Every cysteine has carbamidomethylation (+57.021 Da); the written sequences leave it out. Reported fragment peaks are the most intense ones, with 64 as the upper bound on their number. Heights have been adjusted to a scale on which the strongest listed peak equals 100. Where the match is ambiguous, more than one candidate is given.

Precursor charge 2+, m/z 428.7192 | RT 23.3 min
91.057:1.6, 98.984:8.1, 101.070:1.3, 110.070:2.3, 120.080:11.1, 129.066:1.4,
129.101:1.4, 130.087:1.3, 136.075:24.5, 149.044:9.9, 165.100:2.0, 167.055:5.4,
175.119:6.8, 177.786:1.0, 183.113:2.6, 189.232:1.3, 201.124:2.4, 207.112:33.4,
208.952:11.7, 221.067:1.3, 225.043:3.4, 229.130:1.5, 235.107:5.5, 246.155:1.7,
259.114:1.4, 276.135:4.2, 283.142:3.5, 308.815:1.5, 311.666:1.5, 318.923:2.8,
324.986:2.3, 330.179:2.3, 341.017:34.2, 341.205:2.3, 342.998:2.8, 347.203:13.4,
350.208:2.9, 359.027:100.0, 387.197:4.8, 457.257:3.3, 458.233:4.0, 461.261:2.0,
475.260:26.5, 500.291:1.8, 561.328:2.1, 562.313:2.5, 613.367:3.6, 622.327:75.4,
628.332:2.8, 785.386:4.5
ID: AYFQTAR (very strong)
Modifications: none
Formula: C39H57N11O11
Error: -0.1 ppm
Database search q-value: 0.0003
Protein match: LD24646p (pch2, Q8SX76)
Location: 36-42
Observed mass: 855.424 Da
Assigned peaks:
101.07,immonium Q
120.08,immonium F
136.08,immonium Y
175.12,y1
207.11,a2
229.13,y2-NH3
235.11,b2
246.16,y2
276.14,FQ internal
311.67,y5^2
330.18,y3-NH3
347.20,y3
458.23,y4-NH3
475.26,y4
622.33,y5
785.39,y6

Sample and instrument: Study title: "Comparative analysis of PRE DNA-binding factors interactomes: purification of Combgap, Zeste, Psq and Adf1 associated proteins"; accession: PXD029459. The sample was sourced from Drosophila melanogaster. Conditions of this sample: strain: S2 cells; material: nuclear extract; extract: immunoprecipitation eluate. Digested with trypsin. Note that the instrument was Orbitrap Fusion Lumos.